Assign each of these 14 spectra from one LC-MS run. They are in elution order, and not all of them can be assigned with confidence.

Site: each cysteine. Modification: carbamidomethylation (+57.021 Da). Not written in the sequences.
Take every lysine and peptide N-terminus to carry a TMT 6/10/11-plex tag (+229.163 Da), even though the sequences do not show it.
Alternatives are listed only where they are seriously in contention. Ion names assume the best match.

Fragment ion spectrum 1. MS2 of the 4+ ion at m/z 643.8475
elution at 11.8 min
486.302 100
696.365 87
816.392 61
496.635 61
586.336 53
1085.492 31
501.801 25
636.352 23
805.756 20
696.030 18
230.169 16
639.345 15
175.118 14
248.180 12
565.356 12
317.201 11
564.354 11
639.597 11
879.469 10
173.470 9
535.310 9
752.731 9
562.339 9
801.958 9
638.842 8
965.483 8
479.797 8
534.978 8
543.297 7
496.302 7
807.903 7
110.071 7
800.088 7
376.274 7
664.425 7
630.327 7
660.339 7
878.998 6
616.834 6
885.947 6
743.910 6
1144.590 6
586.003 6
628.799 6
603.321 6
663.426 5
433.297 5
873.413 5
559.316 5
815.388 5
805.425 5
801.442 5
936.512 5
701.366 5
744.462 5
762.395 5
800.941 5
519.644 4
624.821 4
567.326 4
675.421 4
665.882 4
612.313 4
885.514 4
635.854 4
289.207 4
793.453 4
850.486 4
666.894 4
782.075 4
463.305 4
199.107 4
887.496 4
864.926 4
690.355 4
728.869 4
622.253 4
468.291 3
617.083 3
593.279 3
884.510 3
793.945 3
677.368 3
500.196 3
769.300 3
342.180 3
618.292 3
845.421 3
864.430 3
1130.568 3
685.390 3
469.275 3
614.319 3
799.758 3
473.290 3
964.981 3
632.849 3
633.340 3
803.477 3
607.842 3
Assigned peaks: y1 +R 175.118 | y4 +PTL 486.302 | y6++ +KD 479.797 | y9+++ +GKD 496.635 | y10++ +N(deam) 801.958 | y10+++ 534.978 | y11++ +P 850.486 | y11+++ 567.326 | y12++ +G 878.998 | y12+++ 586.336 | y13++ +D 936.512 | y15+++ +SA 677.368 | y17+++ +PE 752.731 | b1 +S 317.201 | b3 +PE 543.297 | b4 +S 630.327 | b5 +A 701.366 | b6 +D 816.392 | b7 +G 873.413 | b9 +PN(deam) 1085.492 | b12++ +GKD 807.903 | b14+++ +KD 696.365 | b16+++ +PT 762.395 | b17+++ +L 800.088 | y4-H2O 468.291 | y4-NH3 469.275 | y10-NH3++ 793.453 | b4-H2O 612.313 | a1 289.207 | a7 845.421 | prec-H2O++++ 639.345 | prec-NH3++++ 639.597 | internal PT 199.107 | internal KD 473.290 | internal PESAD 500.196 | intact tag 230.169 | y10+++ iso1 535.310
Top hit: SPESADGPN(deam)GKDKDPTLR
How sure: 98%

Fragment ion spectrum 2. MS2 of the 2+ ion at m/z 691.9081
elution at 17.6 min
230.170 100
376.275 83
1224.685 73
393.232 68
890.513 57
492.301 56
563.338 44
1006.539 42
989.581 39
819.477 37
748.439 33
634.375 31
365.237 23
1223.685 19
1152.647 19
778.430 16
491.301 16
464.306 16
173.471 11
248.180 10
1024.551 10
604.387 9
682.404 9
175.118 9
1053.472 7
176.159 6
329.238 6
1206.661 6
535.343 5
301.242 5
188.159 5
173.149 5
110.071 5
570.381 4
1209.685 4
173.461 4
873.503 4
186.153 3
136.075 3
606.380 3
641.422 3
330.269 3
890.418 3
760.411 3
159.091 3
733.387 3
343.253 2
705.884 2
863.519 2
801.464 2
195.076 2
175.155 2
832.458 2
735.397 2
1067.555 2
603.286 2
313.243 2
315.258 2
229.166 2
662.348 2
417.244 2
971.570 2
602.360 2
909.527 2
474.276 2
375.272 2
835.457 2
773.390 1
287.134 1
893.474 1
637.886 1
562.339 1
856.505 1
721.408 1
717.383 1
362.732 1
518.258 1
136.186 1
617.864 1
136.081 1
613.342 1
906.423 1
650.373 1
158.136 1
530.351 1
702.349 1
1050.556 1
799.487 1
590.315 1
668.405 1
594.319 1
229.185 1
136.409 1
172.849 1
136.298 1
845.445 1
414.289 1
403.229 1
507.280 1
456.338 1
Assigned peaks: y1 +K 376.275 | y2 +D 491.301 | y3 +L 604.387 | y5 +GS 748.439 | y6 +A 819.477 | y7 +A 890.513 | y8 +V 989.581 | b1 +Y 393.232 | b2 +V 492.301 | b3 +A 563.338 | b4 +A 634.375 | b6 +GS 778.430 | b8 +LD 1006.539 | y2-NH3 474.276 | y6-H2O 801.464 | y8-H2O 971.570 | b6-H2O 760.411 | b7-H2O 873.503 | a1 365.237 | a2 464.306 | a3 535.343 | a4 606.380 | prec-H2O++ 682.404 | internal AAGS 287.134 | Y immonium 136.075 | intact tag 230.170
Top hit: YVAAGSLDK selected as M+1
How sure: 99%

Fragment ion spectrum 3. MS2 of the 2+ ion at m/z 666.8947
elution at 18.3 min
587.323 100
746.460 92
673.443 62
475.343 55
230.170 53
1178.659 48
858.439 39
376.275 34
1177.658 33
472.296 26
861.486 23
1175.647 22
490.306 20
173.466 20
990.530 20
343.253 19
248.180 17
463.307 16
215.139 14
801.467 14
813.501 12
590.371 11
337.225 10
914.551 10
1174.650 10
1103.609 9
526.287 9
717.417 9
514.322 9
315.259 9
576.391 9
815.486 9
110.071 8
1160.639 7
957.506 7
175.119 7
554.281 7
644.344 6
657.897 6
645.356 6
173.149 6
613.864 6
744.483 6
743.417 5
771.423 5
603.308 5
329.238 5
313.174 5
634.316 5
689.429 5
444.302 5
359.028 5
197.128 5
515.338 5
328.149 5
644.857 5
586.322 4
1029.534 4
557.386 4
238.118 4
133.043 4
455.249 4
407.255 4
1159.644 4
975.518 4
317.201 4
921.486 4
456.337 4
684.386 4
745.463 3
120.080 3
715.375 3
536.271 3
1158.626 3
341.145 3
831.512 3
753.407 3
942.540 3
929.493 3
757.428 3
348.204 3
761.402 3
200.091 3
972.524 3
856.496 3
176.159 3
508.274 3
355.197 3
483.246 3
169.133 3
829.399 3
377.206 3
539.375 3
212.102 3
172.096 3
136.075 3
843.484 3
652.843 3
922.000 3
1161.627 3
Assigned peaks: y1 +K 376.275 | y2 +V 475.343 | y3 +D 590.371 | y5 +GV 746.460 | y6 +N(deam) 861.486 | y7 +E 990.530 | b1 +L 343.253 | b2 +E 472.296 | b3 +N(deam) 587.323 | b4 +G 644.344 | b5 +V 743.417 | b6 +D 858.439 | b7 +V 957.506 | y7-H2O 972.524 | a1 315.259 | a2 444.302 | intact tag 230.170
Top hit: LEN(deam)GVDVK
How sure: 90%

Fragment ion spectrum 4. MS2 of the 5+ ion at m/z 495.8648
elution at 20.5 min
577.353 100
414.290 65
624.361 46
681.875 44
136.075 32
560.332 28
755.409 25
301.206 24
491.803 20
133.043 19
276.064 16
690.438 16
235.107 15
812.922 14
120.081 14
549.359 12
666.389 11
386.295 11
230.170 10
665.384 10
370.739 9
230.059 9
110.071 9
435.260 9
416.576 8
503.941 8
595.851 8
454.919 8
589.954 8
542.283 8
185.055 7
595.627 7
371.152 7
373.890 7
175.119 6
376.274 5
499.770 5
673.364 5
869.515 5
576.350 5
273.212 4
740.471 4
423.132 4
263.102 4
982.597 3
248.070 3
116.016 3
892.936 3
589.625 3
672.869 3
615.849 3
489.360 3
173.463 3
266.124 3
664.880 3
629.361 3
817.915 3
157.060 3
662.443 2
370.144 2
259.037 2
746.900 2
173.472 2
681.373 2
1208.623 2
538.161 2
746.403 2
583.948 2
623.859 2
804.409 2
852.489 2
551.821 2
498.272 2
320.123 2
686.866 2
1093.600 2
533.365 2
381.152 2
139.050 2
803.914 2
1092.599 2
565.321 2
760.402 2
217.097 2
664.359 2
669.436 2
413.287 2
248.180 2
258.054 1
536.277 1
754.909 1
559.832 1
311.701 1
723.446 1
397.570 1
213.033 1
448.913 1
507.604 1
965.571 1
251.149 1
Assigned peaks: y1 +R 175.119 | y3 +HK 669.436 | y4 +A 740.471 | y4++ 370.739 | y5 +E 869.515 | y5++ 435.260 | y6 +L 982.597 | y6++ 491.803 | y7++ +H 560.332 | y7+++ 373.890 | y8++ +A 595.851 | y8+++ 397.570 | y9++ +G 624.361 | y9+++ 416.576 | y10++ +D 681.875 | y10+++ 454.919 | y11++ +F 755.409 | y11+++ 503.941 | y12++ +D 812.922 | y12+++ 542.283 | y13++ +C 892.936 | y13+++ 595.627 | b1 +A 301.206 | b2 +I 414.290 | b3 +Y 577.353 | b4 +I 690.438 | y4-NH3 723.446 | y5-NH3 852.489 | y6-NH3 965.571 | y7-NH3++ 551.821 | y9-NH3++ 615.849 | y10-H2O++ 672.869 | y10-NH3++ 673.364 | y11-H2O++ 746.403 | y11-NH3++ 746.900 | y12-H2O++ 803.914 | y12-NH3++ 804.409 | a1 273.212 | a2 386.295 | a3 549.359 | a4 662.443 | internal DF-CO 235.107 | internal CD-CO 248.070 | internal HL 251.149 | internal DF 263.102 | internal GAH 266.124 | internal CD 276.064 | internal FDG 320.123 | internal DGAH 381.152 | internal CDF 423.132 | internal CDFD 538.161 | H immonium 110.071 | F immonium 120.081 | C(cam) immonium 133.043 | Y immonium 136.075 | intact tag 230.170
Top hit: AIYICDFDGAHLEAHKR selected as M+1
How sure: 99%

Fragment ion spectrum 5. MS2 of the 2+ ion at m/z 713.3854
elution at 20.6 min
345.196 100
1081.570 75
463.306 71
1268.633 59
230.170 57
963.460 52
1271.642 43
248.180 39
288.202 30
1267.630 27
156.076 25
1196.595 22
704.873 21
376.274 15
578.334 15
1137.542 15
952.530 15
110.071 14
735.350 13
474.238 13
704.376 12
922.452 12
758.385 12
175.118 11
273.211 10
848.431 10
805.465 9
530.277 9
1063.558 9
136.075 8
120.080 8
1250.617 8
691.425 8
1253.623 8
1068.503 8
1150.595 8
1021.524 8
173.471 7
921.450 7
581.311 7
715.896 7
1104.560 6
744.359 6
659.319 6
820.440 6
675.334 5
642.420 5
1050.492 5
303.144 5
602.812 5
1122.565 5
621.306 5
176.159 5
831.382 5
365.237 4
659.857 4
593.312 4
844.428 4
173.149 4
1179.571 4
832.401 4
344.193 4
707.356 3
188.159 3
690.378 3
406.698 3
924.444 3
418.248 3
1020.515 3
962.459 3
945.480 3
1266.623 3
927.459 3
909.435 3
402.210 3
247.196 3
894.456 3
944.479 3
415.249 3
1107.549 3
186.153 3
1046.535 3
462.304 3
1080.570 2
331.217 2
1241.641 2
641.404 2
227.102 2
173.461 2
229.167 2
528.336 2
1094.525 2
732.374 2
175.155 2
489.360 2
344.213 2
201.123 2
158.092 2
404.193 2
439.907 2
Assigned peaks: y1 +K 376.274 | y2 +S 463.306 | y3 +D 578.334 | y5 +NL 805.465 | y6 +F 952.530 | y7 +E 1081.570 | b1 +N(deam) 345.196 | b2 +E 474.238 | b3 +F 621.306 | b4 +N 735.350 | b5 +L 848.431 | b6 +D 963.460 | b7 +S 1050.492 | y7-H2O 1063.558 | a3 593.312 | a4 707.356 | a5 820.440 | prec-H2O++ 704.376 | prec-NH3++ 704.873 | F immonium 120.080 | intact tag 230.170
Top hit: N(deam)EFNLDSK
How sure: 99%

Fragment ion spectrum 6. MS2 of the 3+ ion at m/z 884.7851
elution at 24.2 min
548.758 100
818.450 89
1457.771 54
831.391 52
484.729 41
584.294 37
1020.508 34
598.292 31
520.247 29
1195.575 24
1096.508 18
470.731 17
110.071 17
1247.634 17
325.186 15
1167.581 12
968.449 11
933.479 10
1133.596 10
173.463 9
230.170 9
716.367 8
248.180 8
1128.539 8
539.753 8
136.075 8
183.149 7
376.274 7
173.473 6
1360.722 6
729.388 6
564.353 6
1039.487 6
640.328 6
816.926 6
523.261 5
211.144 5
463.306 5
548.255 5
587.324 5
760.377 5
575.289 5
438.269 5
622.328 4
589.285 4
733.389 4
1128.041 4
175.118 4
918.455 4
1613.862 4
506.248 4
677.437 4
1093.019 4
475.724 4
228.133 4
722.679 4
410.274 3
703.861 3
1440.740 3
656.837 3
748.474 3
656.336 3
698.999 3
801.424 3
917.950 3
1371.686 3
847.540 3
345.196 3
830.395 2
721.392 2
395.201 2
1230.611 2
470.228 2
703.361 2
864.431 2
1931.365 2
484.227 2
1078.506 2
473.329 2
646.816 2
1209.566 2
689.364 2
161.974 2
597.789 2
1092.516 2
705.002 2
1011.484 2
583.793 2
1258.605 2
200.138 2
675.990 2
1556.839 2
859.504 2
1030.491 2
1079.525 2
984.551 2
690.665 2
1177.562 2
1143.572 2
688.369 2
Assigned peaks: no assignments
Top hit: not identified

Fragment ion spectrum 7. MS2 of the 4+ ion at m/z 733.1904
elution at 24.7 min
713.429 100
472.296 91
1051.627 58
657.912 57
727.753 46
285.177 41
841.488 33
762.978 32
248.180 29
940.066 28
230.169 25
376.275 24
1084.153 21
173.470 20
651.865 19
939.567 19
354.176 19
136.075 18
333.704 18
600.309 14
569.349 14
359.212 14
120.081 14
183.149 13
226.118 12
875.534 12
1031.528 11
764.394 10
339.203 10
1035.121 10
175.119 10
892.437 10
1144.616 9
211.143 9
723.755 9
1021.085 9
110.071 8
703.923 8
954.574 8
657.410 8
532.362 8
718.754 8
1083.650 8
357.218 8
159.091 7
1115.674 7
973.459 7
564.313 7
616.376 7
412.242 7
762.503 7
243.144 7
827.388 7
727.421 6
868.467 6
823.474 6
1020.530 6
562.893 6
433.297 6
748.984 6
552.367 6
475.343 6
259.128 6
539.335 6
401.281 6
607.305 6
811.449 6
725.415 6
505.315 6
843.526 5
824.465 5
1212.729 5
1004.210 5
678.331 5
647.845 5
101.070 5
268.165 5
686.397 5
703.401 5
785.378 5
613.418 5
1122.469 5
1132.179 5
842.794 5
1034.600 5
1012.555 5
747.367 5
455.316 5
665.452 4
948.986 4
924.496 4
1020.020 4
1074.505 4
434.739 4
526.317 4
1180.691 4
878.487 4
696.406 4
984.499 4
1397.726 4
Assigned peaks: y1 +R 175.119 | y5 616.376 | y6 +P 713.429 | y6++ 357.218 | y7 +Q 841.488 | y8 +L 954.574 | y9 +P 1051.627 | y9++ 526.317 | y16++ 1035.121 | y17++ +P 1083.650 | y18++ +P 1132.179 | y19++ +P 1180.691 | b1 +E 359.212 | b2 +L 472.296 | b3 +P 569.349 | b8++ 657.912 | b10++ +PL 762.978 | b12++ +PQ 875.534 | b13++ +Q 939.567 | y6-NH3 696.406 | y7-H2O 823.474 | y7-NH3 824.465 | y7-H2O++ 412.242 | y9-NH3 1034.600 | internal LP-CO 183.149 | internal LP 211.143 | internal PQ 226.118 | internal LPQ 339.203 | internal PQQ 354.176 | internal PK 455.316 | internal PPK 552.367 | internal PLPQQ 564.313 | internal PKPL 665.452 | internal PPKPL 762.503 | internal PPPPPK 843.526 | Q immonium 101.070 | intact tag 230.169 | b13++ iso1 940.066 | y17++ iso1 1084.153
Top hit: ELPPPPPKPLPQQPLQPSLLQR selected as M+1
How sure: 99%

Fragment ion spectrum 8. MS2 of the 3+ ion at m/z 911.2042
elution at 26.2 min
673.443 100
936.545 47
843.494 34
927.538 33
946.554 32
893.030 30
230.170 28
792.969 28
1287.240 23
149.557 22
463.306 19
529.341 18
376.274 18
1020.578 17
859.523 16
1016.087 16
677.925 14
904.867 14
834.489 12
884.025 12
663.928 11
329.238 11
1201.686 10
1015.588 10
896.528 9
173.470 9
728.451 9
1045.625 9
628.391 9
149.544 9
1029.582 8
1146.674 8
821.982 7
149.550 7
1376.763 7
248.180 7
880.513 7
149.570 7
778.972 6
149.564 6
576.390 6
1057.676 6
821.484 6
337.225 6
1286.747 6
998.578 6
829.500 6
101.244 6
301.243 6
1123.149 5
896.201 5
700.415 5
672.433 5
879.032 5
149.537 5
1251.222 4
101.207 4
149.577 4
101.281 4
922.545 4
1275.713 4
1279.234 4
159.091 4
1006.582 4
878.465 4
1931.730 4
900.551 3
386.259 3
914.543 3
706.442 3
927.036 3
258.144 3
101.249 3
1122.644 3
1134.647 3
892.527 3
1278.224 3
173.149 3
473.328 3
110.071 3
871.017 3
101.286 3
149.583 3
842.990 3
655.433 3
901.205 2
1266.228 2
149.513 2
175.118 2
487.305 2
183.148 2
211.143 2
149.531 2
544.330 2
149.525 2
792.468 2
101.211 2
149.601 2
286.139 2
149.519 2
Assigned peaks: y1 +K 376.274 | y2 +S 463.306 | y3 +L 576.390 | y4 +P 673.443 | y4++ 337.225 | y5 +W 859.523 | y6 +S 946.554 | y7 +V 1045.625 | y8 +T 1146.674 | y9 +E 1275.713 | y10 +T 1376.763 | y14++ 1016.087 | y17++ +GGV 1122.644 | y19++ +GT 1201.686 | b1 +V 329.238 | b2 +G 386.259 | b3 +T 487.305 | b4 +G 544.330 | b6 +GV 700.415 | b7 +K 1057.676 | b7++ 529.341 | b9++ +PT 628.391 | b10++ +V 677.925 | b11++ +T 728.451 | b12++ +E 792.969 | b13++ +T 843.494 | b14++ +V 893.030 | b15++ +S 936.545 | b16++ +W 1029.582 | b18++ +PL 1134.647 | y4-H2O 655.433 | b13-H2O++ 834.489 | b14-H2O++ 884.025 | b15-H2O++ 927.538 | b16-H2O++ 1020.578 | a1 301.243 | prec-H2O+++ 904.867 | internal PL-CO 183.148 | internal PL 211.143 | W immonium 159.091 | intact tag 230.170 | y17++ iso1 1123.149
Top hit: VGTGGVKPTVTETVSWPLSK selected as M+1
How sure: 99%

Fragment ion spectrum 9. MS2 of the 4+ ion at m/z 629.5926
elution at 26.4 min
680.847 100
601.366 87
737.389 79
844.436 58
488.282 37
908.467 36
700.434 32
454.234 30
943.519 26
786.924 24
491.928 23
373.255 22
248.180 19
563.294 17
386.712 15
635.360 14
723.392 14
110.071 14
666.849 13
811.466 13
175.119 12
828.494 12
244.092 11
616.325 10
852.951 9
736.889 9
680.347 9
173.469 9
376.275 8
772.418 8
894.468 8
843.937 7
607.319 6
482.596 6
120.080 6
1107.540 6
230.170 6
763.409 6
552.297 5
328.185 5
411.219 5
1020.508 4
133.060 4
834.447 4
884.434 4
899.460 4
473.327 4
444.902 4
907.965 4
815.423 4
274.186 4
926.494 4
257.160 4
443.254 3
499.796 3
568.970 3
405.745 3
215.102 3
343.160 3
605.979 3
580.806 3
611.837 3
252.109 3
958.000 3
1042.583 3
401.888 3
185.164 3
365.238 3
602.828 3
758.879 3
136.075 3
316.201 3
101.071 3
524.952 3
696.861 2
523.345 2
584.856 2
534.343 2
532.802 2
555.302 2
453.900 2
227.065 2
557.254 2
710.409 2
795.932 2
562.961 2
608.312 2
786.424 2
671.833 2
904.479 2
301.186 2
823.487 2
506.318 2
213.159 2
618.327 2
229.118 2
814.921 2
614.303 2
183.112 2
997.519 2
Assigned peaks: y1 +R 175.119 | y5 607.319 | y7 +GV 763.409 | y8 +A 834.447 | y10 +GE 1020.508 | y11 +S 1107.540 | y16++ 814.921 | b2 +YI 506.318 | b3 +E 635.360 | b4 +H 772.418 | b4++ 386.712 | b5++ +I 443.254 | b6++ +L 499.796 | b15++ 904.479 | a1 365.238 | H immonium 110.071 | F immonium 120.080 | Y immonium 136.075 | intact tag 230.170 | y16++ iso1 815.423
Top hit: YIEHILVATHSGEAGVGEVFR selected as M+2
How sure: 90%

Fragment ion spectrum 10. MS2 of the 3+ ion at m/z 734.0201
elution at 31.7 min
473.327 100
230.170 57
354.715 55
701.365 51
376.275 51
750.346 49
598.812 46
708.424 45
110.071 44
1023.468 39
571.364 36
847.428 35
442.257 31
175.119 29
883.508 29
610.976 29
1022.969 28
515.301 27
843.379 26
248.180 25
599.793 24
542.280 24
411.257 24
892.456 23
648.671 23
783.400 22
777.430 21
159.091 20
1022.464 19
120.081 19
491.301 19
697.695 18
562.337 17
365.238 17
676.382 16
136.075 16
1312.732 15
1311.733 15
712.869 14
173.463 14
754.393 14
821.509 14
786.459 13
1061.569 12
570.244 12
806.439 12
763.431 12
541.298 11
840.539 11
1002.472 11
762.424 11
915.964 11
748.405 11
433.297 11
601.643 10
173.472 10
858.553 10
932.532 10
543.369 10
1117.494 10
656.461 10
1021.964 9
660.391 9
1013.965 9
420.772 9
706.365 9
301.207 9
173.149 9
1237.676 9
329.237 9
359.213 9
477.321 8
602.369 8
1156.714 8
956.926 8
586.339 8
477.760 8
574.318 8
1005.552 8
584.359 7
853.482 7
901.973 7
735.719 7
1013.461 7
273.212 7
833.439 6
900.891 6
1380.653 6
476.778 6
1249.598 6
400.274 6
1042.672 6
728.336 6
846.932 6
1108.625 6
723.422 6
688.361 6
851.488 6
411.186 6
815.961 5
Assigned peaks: y1 +R 175.119 | y6 762.424 | y8 +GI 932.532 | y9++ +E(na) 542.280 | y10++ +D 599.793 | y12++ +WD 750.346 | y14++ +AD 843.379 | y15++ +D 900.891 | b1 +A 301.207 | b2 +V 400.274 | b3 +D 515.301 | b4 +A 586.339 | b5 +D 701.365 | b7 +WD 1002.472 | b8 +D 1117.494 | a1 273.212 | F immonium 120.081 | W immonium 159.091 | intact tag 230.170
Top hit: AVDADWDDEGIFQQALR plus a sodium ion in place of a proton (+21.982 Da), site not determined
How sure: 90%

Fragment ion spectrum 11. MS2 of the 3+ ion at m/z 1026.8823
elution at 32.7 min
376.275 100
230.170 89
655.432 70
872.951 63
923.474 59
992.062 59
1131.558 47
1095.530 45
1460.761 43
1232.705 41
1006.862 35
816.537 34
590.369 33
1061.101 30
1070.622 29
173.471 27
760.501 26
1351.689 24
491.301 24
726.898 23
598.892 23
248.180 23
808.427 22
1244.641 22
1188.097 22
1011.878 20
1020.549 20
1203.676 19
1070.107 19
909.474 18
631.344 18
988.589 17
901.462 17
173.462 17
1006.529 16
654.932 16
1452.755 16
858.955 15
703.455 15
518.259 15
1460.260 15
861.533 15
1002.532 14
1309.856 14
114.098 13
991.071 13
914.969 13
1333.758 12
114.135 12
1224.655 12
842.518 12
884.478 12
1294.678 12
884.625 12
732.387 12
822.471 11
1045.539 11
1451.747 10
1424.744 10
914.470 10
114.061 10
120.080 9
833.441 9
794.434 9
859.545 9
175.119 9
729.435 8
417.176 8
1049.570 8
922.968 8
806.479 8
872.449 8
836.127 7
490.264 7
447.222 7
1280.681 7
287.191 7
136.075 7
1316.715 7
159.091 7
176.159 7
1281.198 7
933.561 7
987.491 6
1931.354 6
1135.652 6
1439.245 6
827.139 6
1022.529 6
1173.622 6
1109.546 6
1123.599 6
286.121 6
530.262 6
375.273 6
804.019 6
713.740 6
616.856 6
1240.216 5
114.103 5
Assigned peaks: y1 +K 376.275 | y2 +D 491.301 | y3 +V 590.369 | y4 +I 703.455 | y5 +L 816.537 | y7 +GD 988.589 | y8 +F 1135.652 | y9 +P 1232.705 | y9++ 616.856 | y10 +T 1333.758 | y13++ +KYE 992.062 | y14++ +D 1049.570 | y16++ +TF 1173.622 | b1 +G 287.191 | b2 +C 447.222 | b3 +A 518.259 | b4 +L 631.344 | b5 +T 732.387 | b6 +T 833.441 | b8 +FD 1095.530 | b9++ +K 726.898 | b10++ +Y 808.427 | b11++ +E 872.951 | b12++ +T 923.474 | b14++ +PF 1045.539 | b16++ +GD 1131.558 | b17++ +L 1188.097 | b18++ +I 1244.641 | b20++ +VD 1351.689 | y10-NH3 1316.715 | b12-H2O++ 914.470 | b12-NH3++ 914.969 | a3 490.264 | prec-H2O+++ 1020.549 | internal PFGD 417.176 | internal PFGDL 530.262 | F immonium 120.080 | Y immonium 136.075 | intact tag 230.170
Top hit: GCALTTFDKYETPFGDLIVDK selected as M+1
How sure: 99%

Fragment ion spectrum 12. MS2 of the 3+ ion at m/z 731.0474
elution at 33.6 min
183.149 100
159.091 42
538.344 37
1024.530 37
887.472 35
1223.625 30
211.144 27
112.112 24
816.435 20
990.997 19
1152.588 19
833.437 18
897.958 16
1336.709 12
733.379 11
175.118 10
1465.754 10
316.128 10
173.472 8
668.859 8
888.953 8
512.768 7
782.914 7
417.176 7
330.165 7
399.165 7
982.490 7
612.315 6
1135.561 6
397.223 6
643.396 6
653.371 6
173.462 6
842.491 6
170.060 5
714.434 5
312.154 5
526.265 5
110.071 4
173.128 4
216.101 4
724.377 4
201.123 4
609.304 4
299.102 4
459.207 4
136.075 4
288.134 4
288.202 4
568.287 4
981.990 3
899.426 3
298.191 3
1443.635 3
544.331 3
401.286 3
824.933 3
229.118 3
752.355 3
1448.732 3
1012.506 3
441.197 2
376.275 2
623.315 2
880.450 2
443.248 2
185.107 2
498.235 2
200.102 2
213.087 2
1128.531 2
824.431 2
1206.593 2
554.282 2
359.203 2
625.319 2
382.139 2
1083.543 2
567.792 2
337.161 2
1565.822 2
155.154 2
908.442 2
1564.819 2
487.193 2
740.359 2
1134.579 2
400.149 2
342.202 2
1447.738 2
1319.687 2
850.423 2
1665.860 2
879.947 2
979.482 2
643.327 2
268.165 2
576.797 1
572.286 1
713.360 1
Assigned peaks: y1 +R 175.118 | y3 +PS 359.203 | y5 +TY 623.315 | y6 +E 752.355 | y7 +F 899.426 | y8 +L 1012.506 | y9 +A 1083.543 | y15++ 879.947 | b3 +NSL 544.331 | b4 +V 643.396 | b5 +A 714.434 | b6 +Q 842.491 | prec-H2O+++ 724.377 | Y immonium 136.075 | y15++ iso1 880.450
Top hit: NSLVAQYTALFETYPSR selected as M+2
How sure: 75%
Next best: NSLVAQ(deam)YTALFETYPSR selected as M+1 [10%]; other [15%]

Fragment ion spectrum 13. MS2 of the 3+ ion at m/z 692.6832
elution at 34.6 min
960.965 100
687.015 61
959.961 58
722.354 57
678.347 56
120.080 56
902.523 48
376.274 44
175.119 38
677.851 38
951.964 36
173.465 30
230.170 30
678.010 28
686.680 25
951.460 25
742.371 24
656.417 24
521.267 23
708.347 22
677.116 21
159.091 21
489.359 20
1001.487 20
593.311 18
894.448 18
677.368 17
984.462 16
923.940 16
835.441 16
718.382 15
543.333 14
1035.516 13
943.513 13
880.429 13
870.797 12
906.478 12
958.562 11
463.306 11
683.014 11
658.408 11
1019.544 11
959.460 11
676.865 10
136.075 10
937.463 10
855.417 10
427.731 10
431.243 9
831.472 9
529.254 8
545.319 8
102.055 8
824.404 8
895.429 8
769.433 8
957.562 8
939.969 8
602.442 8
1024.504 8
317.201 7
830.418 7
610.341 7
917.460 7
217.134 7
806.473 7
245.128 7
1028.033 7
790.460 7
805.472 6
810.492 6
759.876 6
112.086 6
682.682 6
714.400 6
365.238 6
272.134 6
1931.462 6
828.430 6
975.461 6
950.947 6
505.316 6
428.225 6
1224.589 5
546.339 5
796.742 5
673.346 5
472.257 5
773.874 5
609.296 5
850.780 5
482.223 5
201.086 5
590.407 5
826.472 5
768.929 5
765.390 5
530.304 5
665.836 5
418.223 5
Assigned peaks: y1 +R 175.119 | y4 +LQN 530.304 | y6 +ST 718.382 | y7 +L 831.472 | y9 +ST 1019.544 | y12++ +LAE(na) 677.851 | y13++ +E 742.371 | y15++ +FE 880.429 | b1 +S 317.201 | b3 +FE 593.311 | b4 +E 722.354 | b5 +L 835.441 | b6 +A 906.478 | y2-NH3 272.134 | y11-NH3 1224.589 | prec-H2O+++ 686.680 | prec-NH3+++ 687.015 | E immonium 102.055 | R-NH3 immonium 112.086 | F immonium 120.080 | intact tag 230.170 | y12++ iso1 678.347
Top hit: SFEELAESTLSTLQNR with a sodium ion in place of a proton (+21.982 Da); the site is not settled
How sure: 90%

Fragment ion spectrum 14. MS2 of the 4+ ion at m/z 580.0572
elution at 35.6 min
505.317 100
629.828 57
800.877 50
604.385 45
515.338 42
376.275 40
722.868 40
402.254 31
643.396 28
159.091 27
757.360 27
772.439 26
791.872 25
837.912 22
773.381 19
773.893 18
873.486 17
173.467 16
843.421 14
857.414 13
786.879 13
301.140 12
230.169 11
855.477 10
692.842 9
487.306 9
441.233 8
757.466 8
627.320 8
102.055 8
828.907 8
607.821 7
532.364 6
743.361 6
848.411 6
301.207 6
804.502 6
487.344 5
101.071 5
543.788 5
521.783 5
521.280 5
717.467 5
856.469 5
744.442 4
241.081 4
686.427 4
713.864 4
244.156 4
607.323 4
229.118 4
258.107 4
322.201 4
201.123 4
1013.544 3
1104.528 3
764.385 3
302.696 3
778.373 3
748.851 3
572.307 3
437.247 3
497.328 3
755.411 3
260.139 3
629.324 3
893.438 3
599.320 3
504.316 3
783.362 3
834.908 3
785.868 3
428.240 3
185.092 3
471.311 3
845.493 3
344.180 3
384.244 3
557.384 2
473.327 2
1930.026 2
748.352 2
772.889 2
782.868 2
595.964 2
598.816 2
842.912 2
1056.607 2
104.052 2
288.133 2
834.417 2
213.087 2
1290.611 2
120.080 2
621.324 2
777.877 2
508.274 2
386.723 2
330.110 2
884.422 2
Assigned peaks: y1 +K 376.275 | y2 +E 505.317 | y3 +V 604.385 | y3++ 302.696 | y4 +L 717.467 | y5 +S 804.502 | y7++ +ME(na) 543.788 | y9++ +TA 629.828 | y10++ +W 722.868 | y12++ +ET 837.912 | b1 +A 301.207 | b2 +T 402.254 | b3 +I 515.338 | b4 +Q 643.396 | b5 +E 772.439 | b6 +T 873.486 | y2-H2O 487.306 | y2-H2O++ 244.156 | y10-H2O++ 713.864 | y11-H2O++ 764.385 | y12-H2O++ 828.907 | b2-H2O 384.244 | b3-H2O 497.328 | b5-NH3 755.411 | b6-H2O 855.477 | a3 487.344 | a5 744.442 | a6 845.493 | internal SL 201.123 | internal VE 229.118 | internal QE 258.107 | internal TW-CO 260.139 | internal TW 288.133 | Q immonium 101.071 | E immonium 102.055 | M immonium 104.052 | W immonium 159.091 | intact tag 230.169
Top hit: ATIQETWTAMESLVEK and a sodium ion in place of a proton (+21.982 Da), position not fixed by the fragments
How sure: 90%

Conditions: Biological source: Thermochaetoides thermophila. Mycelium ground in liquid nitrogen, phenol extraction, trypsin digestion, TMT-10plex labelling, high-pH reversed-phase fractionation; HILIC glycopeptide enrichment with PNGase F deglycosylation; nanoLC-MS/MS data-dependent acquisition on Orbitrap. Experimental condition: strain: CGMCC 3.17990; material: mycelium; medium: CCM medium; time: 3 days growth; temperature: 30, 50 and 55 °C mixed in one TMT set; fraction: 6. Digestion was done with trypsin. Instrument = Q Exactive Plus; fragmentation = HCD.